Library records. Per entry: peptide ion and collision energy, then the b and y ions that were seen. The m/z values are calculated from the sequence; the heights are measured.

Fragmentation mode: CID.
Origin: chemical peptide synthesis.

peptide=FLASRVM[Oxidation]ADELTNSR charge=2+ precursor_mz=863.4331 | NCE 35
[261.160,1.65] b2
[262.151,3.70] y2
[332.197,2.07] b3
[376.194,4.66] y3
[411.221,1.68] b7(2+)
[419.229,0.94] b4
[453.220,1.35] y8(2+)
[477.242,2.97] y4
[568.774,5.00] b10(2+)
[575.330,10.21] b5
[576.272,5.52] y10(2+)
[590.326,30.10] y5
[625.316,3.94] b11(2+)
[654.322,3.65] y11(2+)
[674.398,5.02] b6
[697.838,6.41] y12(2+)
[719.368,100.00] y6
[733.357,8.28] y13(2+)
[776.377,3.31] b14(2+)
[821.434,8.34] b7
[834.395,25.10] y7
[892.471,3.80] b8
[905.432,7.59] y8
[1007.498,61.87] b9
[1052.468,3.68] y9
[1136.541,14.98] b10
[1151.536,7.01] y10
[1249.625,7.03] b11
[1350.672,1.98] b12
[1464.715,2.41] b13
[1465.706,6.82] y13
[1551.747,3.97] b14

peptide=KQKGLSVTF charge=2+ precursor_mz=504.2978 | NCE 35
[221.642,7.09] b4(2+)
[321.700,2.47] b6(2+)
[366.202,6.26] y3
[371.235,8.40] b7(2+)
[376.221,1.88] y7(2+)
[385.256,13.04] b3
[440.250,4.77] y8(2+)
[442.277,3.61] b4
[453.234,4.70] y4
[555.361,35.30] b5
[566.318,1.34] y5
[623.340,5.23] y6
[642.393,15.22] b6
[741.462,100.00] b7
[751.435,26.17] y7
[842.509,20.95] b8
[879.493,33.50] y8

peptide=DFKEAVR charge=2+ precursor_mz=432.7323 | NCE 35
[175.119,4.04] y1
[237.637,0.07] y4(2+)
[260.624,0.19] b4(2+)
[263.103,1.87] b2
[274.187,1.53] y2
[296.142,0.08] b5(2+)
[301.685,21.25] y5(2+)
[345.224,11.51] y3
[345.676,11.51] b6(2+)
[375.219,100.00] y6(2+)
[391.198,2.01] b3
[474.267,39.87] y4
[520.240,2.84] b4
[591.277,0.76] b5
[602.362,15.69] y5
[690.346,1.49] b6
[749.430,0.26] y6

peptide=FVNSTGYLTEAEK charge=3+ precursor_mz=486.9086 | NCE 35
[147.113,6.32] y1
[174.100,2.79] y3(2+)
[247.144,100.00] b2
[276.155,4.13] y2
[289.145,6.07] y5(2+)
[345.687,18.58] y6(2+)
[347.193,5.50] y3
[361.187,19.73] b3
[427.219,11.36] y7(2+)
[448.219,16.96] b4
[455.729,21.94] y8(2+)
[506.253,8.08] y9(2+)
[549.267,15.98] b5
[577.283,33.91] y5
[606.288,46.63] b6
[606.791,46.63] y11(2+)
[656.325,8.83] y12(2+)
[690.367,12.54] y6
[769.352,14.11] b7
[853.430,1.77] y7
[882.436,1.96] b8
[910.452,2.20] y8
[1011.499,0.21] y9

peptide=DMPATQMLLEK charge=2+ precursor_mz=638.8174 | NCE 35
[247.075,2.07] b2
[276.155,0.66] y2
[317.186,0.02] y5(2+)
[344.127,0.41] b3
[381.215,0.04] y6(2+)
[389.239,2.73] y3
[415.165,0.61] b4
[467.257,0.06] y8(2+)
[502.324,1.11] y4
[515.784,100.00] y9(2+)
[581.304,0.85] y10(2+)
[633.364,1.12] y5
[761.423,1.79] y6
[775.311,0.93] b7
[862.470,2.28] y7
[888.395,2.23] b8
[933.507,1.34] y8
[1001.479,1.52] b9
[1030.560,14.64] y9
[1130.522,1.48] b10

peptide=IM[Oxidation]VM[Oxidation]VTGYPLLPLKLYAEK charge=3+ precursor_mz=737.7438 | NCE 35
[261.127,6.27] b2
[276.155,0.90] y2
[312.174,0.81] y5(2+)
[347.193,1.50] y3
[360.195,3.27] b3
[376.221,1.36] y6(2+)
[481.289,5.65] y8(2+)
[507.231,3.38] b4
[510.256,4.26] y4
[594.374,2.77] y10(2+)
[606.299,7.10] b5
[623.340,8.60] y5
[642.900,6.72] y11(2+)
[707.347,3.98] b6
[724.432,5.42] y12(2+)
[751.435,1.72] y6
[752.942,5.94] y13(2+)
[764.368,3.77] b7
[794.946,2.48] b14(2+)
[803.466,21.26] y14(2+)
[851.488,2.82] b15(2+)
[853.000,20.78] y15(2+)
[864.519,4.36] y7
[926.518,28.39] y16(2+)
[927.431,14.10] b8
[933.019,2.87] b16(2+)
[961.572,14.58] y8
[968.538,9.80] b17(2+)
[976.052,100.00] y17(2+)
[1024.484,2.43] b9
[1033.059,2.37] b18(2+)
[1049.570,4.30] y18(2+)
[1074.656,2.31] y9
[1137.568,2.45] b10
[1187.740,0.95] y10
[1250.652,1.07] b11
[1284.793,3.67] y11
[1347.705,0.55] b12
[1447.856,0.14] y12
[1460.789,0.41] b13
[1504.877,0.18] y13
[1605.925,0.10] y14
[1704.994,0.23] y15

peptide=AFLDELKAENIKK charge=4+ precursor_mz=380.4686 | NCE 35
[130.102,1.68] y3(3+)
[147.113,2.20] y1
[194.650,0.18] y3(2+)
[211.131,0.32] y5(3+)
[219.113,78.32] b2
[251.671,2.53] y4(2+)
[275.208,1.36] y2
[277.508,0.88] y7(3+)
[315.203,0.92] y8(3+)
[332.197,5.00] b3
[358.217,4.12] y9(3+)
[388.292,0.72] y3
[409.226,0.36] b7(2+)
[415.758,2.42] y7(2+)
[444.745,0.31] b8(2+)
[447.224,2.37] b4
[458.254,0.58] b12(3+)
[502.335,1.83] y4
[509.266,0.46] b9(2+)
[536.822,44.48] y9(2+)
[566.288,0.85] b10(2+)
[576.266,4.01] b5
[594.335,100.00] y10(2+)
[622.830,0.08] b11(2+)
[631.377,0.45] y5
[650.877,5.25] y11(2+)
[689.350,0.16] b6
[702.414,1.13] y6
[724.411,0.03] y12(2+)
[817.445,0.10] b7
[830.509,0.07] y7
[888.483,0.05] b8
[1131.568,0.05] b10

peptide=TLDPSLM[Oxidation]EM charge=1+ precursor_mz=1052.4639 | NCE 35
[330.166,0.52] b3
[426.136,10.71] y3
[427.219,1.28] b4
[514.251,1.30] b5
[539.220,4.38] y4
[626.252,2.19] y5
[627.335,17.05] b6
[723.305,100.00] y6
[774.370,27.29] b7
[838.332,39.82] y7
[903.413,36.11] b8
[951.416,0.34] y8

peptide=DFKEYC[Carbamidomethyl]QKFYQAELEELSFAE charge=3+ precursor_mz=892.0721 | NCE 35
[263.103,1.35] b2
[342.155,6.86] b5(2+)
[366.166,7.42] y3
[391.198,3.21] b3
[422.171,2.85] b6(2+)
[453.198,10.82] y4
[486.200,5.67] b7(2+)
[520.240,6.22] b4
[550.247,2.75] b8(2+)
[566.282,13.87] y5
[623.782,7.17] b9(2+)
[683.304,20.10] b5
[695.325,17.41] y6
[705.313,16.63] b10(2+)
[769.343,32.15] b11(2+)
[804.861,55.03] b12(2+)
[824.367,39.11] y7
[843.334,55.32] b6
[852.412,22.27] y14(2+)
[916.441,12.85] y15(2+)
[925.925,21.45] b14(2+)
[937.451,12.60] y8
[990.446,37.11] b15(2+)
[996.456,8.83] y16(2+)
[1054.967,24.40] b16(2+)
[1066.494,10.34] y9
[1077.988,11.91] y17(2+)
[1111.509,62.79] b17(2+)
[1137.531,23.79] y10
[1142.509,11.74] y18(2+)
[1155.025,31.08] b18(2+)
[1206.557,9.39] y19(2+)
[1228.559,100.00] b19(2+)
[1246.556,8.15] b9
[1264.078,62.11] b20(2+)
[1265.590,19.70] y11
[1280.091,7.60] y20(2+)
[1409.620,6.48] b10
[1428.653,4.25] y12
[1537.678,3.61] b11
[1575.721,0.43] y13
[1703.816,0.38] y14
[1831.875,1.64] y15
[1979.884,1.33] b15